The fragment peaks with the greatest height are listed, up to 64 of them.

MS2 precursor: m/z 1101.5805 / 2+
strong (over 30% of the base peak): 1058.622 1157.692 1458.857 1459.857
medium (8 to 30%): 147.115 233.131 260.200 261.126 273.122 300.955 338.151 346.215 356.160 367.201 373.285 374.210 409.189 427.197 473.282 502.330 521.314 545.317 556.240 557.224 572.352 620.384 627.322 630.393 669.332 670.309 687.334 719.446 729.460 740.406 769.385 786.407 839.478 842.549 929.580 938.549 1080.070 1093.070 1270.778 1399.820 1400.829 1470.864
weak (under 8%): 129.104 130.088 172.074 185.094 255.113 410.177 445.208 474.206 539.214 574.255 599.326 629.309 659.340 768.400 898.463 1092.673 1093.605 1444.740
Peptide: MADPTIVEEVMAAVSIPVMAK 60%
Annotated peaks:
130.088	y1-NH3+
147.115	y1+
545.317	y5+
629.309	b6+
1093.070	parent-NH3++

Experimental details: Conditions of this sample: material: bacterial cells; medium: meat simulation medium; time: exponential growth phase. enzyme=trypsin. Which instrument and fragmentation? Q Exactive HF-X and HCD.